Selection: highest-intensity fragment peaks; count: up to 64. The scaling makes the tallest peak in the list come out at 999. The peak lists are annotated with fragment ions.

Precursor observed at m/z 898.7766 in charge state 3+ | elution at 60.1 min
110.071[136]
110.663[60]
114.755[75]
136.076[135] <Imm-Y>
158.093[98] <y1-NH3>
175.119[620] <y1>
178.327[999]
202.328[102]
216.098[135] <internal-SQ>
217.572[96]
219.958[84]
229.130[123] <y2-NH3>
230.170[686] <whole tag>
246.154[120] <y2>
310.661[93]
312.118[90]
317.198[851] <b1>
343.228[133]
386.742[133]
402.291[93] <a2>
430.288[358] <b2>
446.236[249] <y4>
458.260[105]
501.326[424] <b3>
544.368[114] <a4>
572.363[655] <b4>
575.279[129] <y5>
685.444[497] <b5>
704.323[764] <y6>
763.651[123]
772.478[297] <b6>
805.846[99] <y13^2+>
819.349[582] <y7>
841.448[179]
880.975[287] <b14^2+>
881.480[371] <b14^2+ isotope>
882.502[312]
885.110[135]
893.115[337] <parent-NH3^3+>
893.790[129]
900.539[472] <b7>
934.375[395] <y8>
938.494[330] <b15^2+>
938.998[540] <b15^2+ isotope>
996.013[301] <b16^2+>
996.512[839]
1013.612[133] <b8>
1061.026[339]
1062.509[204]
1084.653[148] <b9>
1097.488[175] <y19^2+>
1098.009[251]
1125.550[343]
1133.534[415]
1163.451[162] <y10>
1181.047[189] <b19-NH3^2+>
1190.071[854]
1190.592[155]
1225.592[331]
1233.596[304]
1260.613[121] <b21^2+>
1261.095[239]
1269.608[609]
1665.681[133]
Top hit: (+229.16)-SLAALSQIAYQRNDDDEEEAAR [confident, 99%]
Formula: C109[13C]4H181N32[15N]O43 | Share of listed intensity explained: 58% | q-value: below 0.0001 | Protein match: Isoform 3 of Caldesmon (CALD1, Q05682-3) | Observed mass: 2693.308 Da | Order not fixed by the main ion series: Y10-R12, N13-D14, E19-A20

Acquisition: Origin (species): Homo sapiens. The study tests whether reduced nicotinamide mononucleotide (NMNH) raises NAD+ and NADH more strongly than NMN and how it affects glycolysis, the TCA cycle and cell growth. Proteomics of human cultured cells treated with NMNH or control used TMT sixplex labelling, so each run holds a mix of conditions, apparently split into HPLC fractions. The sample: material: cultured cells. Digestion: trypsin. MS instrument: Orbitrap Fusion Lumos | fragmentation: HCD.